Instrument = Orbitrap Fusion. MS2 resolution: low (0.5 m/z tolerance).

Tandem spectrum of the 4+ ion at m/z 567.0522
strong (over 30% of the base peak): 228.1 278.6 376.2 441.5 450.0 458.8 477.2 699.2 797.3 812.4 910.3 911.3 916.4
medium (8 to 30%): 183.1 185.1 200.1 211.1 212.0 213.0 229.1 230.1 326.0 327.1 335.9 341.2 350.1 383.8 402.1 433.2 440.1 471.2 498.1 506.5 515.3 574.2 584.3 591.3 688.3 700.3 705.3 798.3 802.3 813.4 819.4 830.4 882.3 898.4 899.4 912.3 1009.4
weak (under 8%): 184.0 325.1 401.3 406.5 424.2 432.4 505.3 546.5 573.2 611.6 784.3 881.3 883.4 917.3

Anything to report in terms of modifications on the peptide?
Yep: a TMT 6/10/11-plex tag on the N-terminus, phosphorylation on S3 and a TMT 6/10/11-plex tag on K16.

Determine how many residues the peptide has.
It contains 16 residues.

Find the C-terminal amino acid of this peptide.
K, that is, lysine.

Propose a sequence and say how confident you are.
(+229.16)-DGS(+79.97)IDLVINLPNNNTK(+229.16) 99%

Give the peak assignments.
m/z 458.8: y6++
m/z 797.3: b5
m/z 699.2: b5-H3PO4
m/z 910.3: b6
m/z 812.4: b6-H3PO4
m/z 376.2: y1
m/z 916.4: y6
m/z 477.2: y2
m/z 911.3: b6 M+1
m/z 899.4: y6-NH3
m/z 584.3: b4-H3PO4
m/z 1009.4: b7
m/z 591.3: y3
m/z 705.3: y4
m/z 471.2: b3-H3PO4
m/z 515.3: y7++
m/z 898.4: y6-H2O
m/z 813.4: b6-H3PO4 M+1
m/z 688.3: y4-NH3
m/z 700.3: b5-H3PO4 M+1
m/z 798.3: b5 M+1
m/z 819.4: y5
m/z 802.3: y5-NH3
m/z 402.1: b2
m/z 574.2: y3-NH3
m/z 917.3: y6 M+1
m/z 573.2: y3-H2O
m/z 505.3: b7++

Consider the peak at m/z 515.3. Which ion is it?
m/z 515.3 = y7++; the last 7 residues (LPNNNTK), charge 2+.

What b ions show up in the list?
b2, b5, b6 and b7.

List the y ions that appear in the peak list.
y1, y2, y3, y4, y5, y6 and y7.